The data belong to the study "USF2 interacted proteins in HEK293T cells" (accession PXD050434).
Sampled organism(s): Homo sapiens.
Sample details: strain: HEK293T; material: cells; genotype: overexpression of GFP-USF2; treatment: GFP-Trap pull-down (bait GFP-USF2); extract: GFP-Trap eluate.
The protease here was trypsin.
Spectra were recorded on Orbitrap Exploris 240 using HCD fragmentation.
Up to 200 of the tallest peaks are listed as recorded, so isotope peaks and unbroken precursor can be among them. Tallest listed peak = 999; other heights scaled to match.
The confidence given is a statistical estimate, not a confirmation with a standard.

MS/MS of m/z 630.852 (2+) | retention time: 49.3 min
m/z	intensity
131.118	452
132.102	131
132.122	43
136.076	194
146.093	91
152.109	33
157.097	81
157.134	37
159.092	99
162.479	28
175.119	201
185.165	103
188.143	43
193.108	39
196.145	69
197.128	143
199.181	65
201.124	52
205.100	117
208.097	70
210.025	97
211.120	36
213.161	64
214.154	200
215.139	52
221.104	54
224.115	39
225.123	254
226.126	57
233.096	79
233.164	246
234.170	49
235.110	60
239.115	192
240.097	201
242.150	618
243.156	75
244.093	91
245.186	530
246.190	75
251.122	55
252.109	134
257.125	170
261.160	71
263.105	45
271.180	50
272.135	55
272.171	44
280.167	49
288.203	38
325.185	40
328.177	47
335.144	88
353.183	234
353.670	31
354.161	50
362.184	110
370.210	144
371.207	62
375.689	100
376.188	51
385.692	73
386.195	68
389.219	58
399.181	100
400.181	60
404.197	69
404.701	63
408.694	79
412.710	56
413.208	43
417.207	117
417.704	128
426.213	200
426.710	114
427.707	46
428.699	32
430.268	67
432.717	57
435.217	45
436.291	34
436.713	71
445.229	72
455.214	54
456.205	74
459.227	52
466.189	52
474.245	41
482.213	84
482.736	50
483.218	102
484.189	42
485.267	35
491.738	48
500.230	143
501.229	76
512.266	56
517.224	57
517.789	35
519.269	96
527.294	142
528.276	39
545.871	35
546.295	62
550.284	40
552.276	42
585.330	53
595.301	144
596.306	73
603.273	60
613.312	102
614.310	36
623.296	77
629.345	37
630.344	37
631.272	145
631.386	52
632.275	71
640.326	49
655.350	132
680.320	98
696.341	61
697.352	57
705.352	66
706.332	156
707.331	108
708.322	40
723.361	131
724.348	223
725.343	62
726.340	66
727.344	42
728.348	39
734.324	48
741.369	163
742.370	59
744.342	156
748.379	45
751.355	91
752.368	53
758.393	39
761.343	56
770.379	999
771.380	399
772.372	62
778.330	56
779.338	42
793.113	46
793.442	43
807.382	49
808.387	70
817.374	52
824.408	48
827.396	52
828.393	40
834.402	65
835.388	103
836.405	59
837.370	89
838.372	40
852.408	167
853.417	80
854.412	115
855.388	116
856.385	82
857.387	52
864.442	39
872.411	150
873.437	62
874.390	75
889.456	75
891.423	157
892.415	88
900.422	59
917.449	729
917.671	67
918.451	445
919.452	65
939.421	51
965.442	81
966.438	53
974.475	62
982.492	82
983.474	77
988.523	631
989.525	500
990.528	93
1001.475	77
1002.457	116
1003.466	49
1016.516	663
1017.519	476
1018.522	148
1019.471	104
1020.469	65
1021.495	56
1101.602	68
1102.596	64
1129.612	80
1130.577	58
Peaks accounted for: {"132.102": "y1 +L", "245.186": "y2 +L", "272.135": "b2 +DR", "371.207": "b3 +V", "527.294": "b5 +GV", "655.350": "b6 +Q", "328.177": "b6(2+)", "770.379": "b7 +D", "385.692": "b7(2+)", "917.449": "b8 +F", "459.227": "b8(2+)", "1016.516": "b9 +V", "752.368": "b7-H2O", "900.422": "b8-NH3", "889.456": "a8", "988.523": "a9", "400.181": "GVQD internal", "246.190": "y2+i", "386.195": "b7(2+)+i", "771.380": "b7+i", "918.451": "b8+i", "919.452": "b8+2i", "989.525": "a9+i", "990.528": "a9+2i", "1017.519": "b9+i", "1018.522": "b9+2i"}
Call: DRVGVQDFVLL
Assignment confidence: very strong
Also possible: none
Molecular formula: C57H93N15O17
Calculated monoisotopic mass: 1259.6874 Da
Organism: Homo sapiens
Measured neutral mass: 1259.689 Da
Order not fixed by the main ion series: D1-R2, G4-V5